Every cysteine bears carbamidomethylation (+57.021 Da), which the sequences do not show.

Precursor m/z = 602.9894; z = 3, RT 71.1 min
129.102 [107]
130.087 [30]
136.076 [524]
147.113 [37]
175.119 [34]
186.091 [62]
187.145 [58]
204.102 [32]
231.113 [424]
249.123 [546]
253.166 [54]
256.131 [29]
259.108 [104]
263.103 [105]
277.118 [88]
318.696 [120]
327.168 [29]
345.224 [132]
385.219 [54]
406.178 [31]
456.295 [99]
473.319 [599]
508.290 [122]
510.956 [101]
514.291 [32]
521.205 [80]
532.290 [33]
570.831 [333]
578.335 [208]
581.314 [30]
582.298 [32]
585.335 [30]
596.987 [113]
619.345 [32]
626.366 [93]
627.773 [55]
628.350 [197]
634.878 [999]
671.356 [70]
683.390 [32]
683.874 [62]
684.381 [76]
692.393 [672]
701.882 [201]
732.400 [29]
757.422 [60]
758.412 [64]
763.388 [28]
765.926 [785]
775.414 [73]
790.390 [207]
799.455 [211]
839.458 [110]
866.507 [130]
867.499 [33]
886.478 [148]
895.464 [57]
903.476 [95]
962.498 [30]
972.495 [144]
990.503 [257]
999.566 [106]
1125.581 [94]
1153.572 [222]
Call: EFFDLRLSYYGLRK (very strong, 99%)
Molecular formula: C86H127N21O22
Explained intensity: 72%
Bonds covered: 11 of 13
Neutral mass: 1805.946 Da
Order taken from the database: G11-R13
Ion assignments: 147.11: y1; 473.32: y4; 318.70: y5 2+; 799.46: y6; 886.48: y7; 999.57: y8; 578.34: y9 2+; 634.88: y10 2+; 692.39: y11 2+; 765.93: y12 2+; 510.96: y12 3+; 839.46: y13 2+; 277.12: b2; 129.10: y1-H2O; 130.09: y1-NH3; 456.30: y4-NH3; 626.37: y10-NH3 2+; 683.39: y11-H2O 2+; 683.87: y11-NH3 2+; 259.11: b2-H2O; 406.18: b3-H2O; 521.21: b4-H2O; 790.39: b6-H2O; 903.48: b7-H2O; 990.50: b8-H2O; 1153.57: b9-H2O; 249.12: a2; 596.99: parent-H2O 3+; 263.10: int FD; 385.22: int DLR; 532.29: int FDLR; 136.08: imm. Y; 684.38: y11-NH3 2+ 13C

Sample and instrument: In terms of species, the sample is from Homo sapiens. The digest was prepared with trypsin. Fragmentation | HCD.